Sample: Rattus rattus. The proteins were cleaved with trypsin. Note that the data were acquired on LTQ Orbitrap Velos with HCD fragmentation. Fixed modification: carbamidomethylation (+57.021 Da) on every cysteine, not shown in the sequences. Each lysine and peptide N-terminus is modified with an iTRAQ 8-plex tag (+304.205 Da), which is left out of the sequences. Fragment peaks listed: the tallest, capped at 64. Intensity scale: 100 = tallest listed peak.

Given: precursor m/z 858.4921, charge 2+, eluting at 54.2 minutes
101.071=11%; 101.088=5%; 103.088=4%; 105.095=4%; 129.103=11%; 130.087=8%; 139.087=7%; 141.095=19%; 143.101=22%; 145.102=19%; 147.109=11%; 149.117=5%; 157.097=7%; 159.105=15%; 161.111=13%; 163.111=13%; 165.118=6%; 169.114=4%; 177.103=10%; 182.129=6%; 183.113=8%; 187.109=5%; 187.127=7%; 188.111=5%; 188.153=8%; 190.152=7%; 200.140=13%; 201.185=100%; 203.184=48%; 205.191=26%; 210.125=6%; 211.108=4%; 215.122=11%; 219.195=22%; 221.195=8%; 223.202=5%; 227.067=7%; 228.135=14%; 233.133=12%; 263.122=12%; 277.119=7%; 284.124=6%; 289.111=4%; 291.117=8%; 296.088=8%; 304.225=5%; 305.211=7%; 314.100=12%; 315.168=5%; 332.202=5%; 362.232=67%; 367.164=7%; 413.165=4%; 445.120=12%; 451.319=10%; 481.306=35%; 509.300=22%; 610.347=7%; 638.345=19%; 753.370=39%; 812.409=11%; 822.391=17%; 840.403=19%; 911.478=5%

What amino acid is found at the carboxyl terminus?
It is lysine (K).

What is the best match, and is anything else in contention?
GFEDSVQVVK - secure, 99%

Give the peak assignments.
[(362.232, "b1"), (753.370, "b4"), (481.306, "a2"), (509.300, "b2"), (638.345, "b3"), (840.403, "b5"), (822.391, "b5-H2O"), (812.409, "a5"), (101.071, "imm(Q)"), (451.319, "y1"), (610.347, "a3"), (305.211, "tag ion"), (315.168, "internal-SVQ")]